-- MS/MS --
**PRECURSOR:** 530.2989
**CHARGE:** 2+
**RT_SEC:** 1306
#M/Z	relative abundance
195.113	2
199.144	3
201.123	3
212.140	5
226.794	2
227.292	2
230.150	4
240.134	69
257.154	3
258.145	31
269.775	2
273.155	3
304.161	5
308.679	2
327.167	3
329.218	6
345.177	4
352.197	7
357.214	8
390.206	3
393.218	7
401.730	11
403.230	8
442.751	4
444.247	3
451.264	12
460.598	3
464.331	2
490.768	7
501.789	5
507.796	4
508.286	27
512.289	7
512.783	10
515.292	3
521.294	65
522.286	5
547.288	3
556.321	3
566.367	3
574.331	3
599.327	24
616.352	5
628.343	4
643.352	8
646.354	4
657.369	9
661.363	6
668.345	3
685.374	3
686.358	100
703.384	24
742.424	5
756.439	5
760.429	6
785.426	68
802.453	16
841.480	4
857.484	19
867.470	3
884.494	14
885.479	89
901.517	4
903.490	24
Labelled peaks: 304.161 is y2, 403.230 is y3, 616.352 is y5, 308.679 is y5++, 703.384 is y6, 352.197 is y6++, 802.453 is y7, 401.730 is y7++, 901.517 is y8, 451.264 is y8++, 501.789 is y9++, 258.145 is b3, 357.214 is b4, 444.247 is b5, 657.369 is b7, 756.439 is b8, 885.479 is b9, 599.327 is y5-NH3, 685.374 is y6-H2O, 686.358 is y6-NH3, 785.426 is y7-NH3, 393.218 is y7-NH3++, 884.494 is y8-NH3, 442.751 is y8-NH3++, 240.134 is b3-H2O, 867.470 is b9-H2O, 230.150 is a3, 329.218 is a4, 857.484 is a9, 521.294 is parent-H2O++, 199.144 is internal VV, 201.123 is internal TV
Peptide candidates:
  GTVVSGRVER (99%)
Modifications: none
Elemental formula: C43H78N16O15
Theoretical neutral mass: 1058.5833 Da
Precursor mass error: -0.0 ppm
Bond coverage: 8 of 9
Neutral mass: 1058.583 Da

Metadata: The sample was obtained from Thermochaetoides thermophila. Purified complex I reduced with TCEP, alkylated with IAA, digested on S-Trap, C18 desalted; nanoLC on 50 cm C18 column, 45 min gradient, Orbitrap Fusion Lumos data-dependent HCD. The sample: material: purified mitochondrial complex I. The digestion used trypsin. The spectra come from Orbitrap Fusion Lumos, and fragmentation was by HCD.